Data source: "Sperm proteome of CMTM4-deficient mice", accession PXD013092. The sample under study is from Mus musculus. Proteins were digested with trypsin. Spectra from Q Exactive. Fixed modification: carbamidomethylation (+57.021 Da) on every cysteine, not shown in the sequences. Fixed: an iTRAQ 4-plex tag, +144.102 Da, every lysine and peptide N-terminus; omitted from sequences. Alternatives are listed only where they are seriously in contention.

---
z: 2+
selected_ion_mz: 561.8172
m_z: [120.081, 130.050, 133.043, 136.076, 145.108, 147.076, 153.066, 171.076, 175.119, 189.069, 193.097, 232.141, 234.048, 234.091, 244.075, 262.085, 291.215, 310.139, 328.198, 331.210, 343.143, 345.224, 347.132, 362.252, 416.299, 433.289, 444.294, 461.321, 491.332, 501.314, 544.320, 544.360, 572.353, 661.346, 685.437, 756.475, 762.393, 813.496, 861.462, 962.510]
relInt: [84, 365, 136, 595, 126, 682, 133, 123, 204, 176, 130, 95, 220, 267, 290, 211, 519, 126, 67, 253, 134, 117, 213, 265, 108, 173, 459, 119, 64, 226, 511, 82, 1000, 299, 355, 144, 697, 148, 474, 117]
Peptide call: SVLQLAGYQ (confidence 0.99)
PTMs: only the fixed ones
Molecular formula: C48[13C]3H83N12[15N]O15
Monoisotopic mass: 1121.6203 Da
Mass error: -0.4 ppm
Share of listed intensity explained: 43%
Cleavages seen: 8 of 8
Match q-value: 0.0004
Protein match: Tektin-4 (Tekt4, Q149S1)
Residues: 439-447
Precursor neutral mass: 1121.620 Da
Termini: one end was not made by the enzyme
Order not fixed by the main ion series: none
Peak identities: 130.050 = y1-NH3, 136.076 = imm. Y, 145.108 = tag ion, 147.076 = y1, 232.141 = b1, 310.139 = y2, 331.210 = b2, 416.299 = a3, 444.294 = b3, 544.360 = a4, 572.353 = b4, 685.437 = b5, 756.475 = b6, 813.496 = b7